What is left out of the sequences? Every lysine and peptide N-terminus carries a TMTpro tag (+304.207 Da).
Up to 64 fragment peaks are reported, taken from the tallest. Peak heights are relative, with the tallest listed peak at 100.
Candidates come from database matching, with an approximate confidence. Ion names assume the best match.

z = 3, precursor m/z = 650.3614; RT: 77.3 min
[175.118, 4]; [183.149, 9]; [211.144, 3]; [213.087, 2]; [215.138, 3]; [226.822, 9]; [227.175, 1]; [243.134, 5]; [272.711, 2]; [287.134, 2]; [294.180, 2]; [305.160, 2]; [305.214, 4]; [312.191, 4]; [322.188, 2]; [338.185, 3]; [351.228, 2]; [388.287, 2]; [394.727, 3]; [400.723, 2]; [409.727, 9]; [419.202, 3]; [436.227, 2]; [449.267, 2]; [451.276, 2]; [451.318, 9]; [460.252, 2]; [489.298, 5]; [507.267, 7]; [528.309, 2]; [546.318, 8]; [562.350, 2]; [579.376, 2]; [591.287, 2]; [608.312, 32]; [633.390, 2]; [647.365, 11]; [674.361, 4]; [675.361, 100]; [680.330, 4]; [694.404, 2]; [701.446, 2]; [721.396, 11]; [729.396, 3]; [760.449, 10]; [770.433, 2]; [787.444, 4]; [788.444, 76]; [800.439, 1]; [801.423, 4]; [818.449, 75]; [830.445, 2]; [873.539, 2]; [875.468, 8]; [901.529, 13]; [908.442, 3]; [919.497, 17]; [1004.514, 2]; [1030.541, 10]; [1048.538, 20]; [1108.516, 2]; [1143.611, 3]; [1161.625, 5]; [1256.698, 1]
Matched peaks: 175.118 y1, 322.188 y2, 436.227 y3, 507.267 y4, 608.312 y5, 721.396 y6, 818.449 y7, 409.727 y7(2+), 919.497 y8, 460.252 y8(2+), 1048.538 y9, 1161.625 y10, 489.298 b2, 546.318 b3, 675.361 b4, 788.444 b5, 901.529 b6, 305.160 y2-NH3, 419.202 y3-NH3, 591.287 y5-NH3, 800.439 y7-H2O, 801.423 y7-NH3, 400.723 y7-H2O(2+), 1143.611 y10-H2O, 1256.698 y11-H2O, 528.309 b3-H2O, 770.433 b5-H2O, 647.365 a4, 760.449 a5, 873.539 a6, 183.149 internal-PI-CO, 211.144 internal-PI, 215.138 internal-IT, 227.175 internal-II, 243.134 internal-EI, 287.134 internal-TAN, 294.180 internal-TPI-H2O, 312.191 internal-TPI, 305.214 whole tag
Likeliest peptide: PSGEIIETPITANFR
How sure: confident
Modifications: only the fixed ones
Error: +1.7 ppm
Backbone bonds with an ion: 13 of 14
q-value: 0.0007
Protein's organism: Bdellovibrio bacteriovorus
Residues the ladder does not order: P1-S2

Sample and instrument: Proteins were cut into peptides with trypsin. The experiment used Orbitrap Fusion Lumos as its mass spectrometer.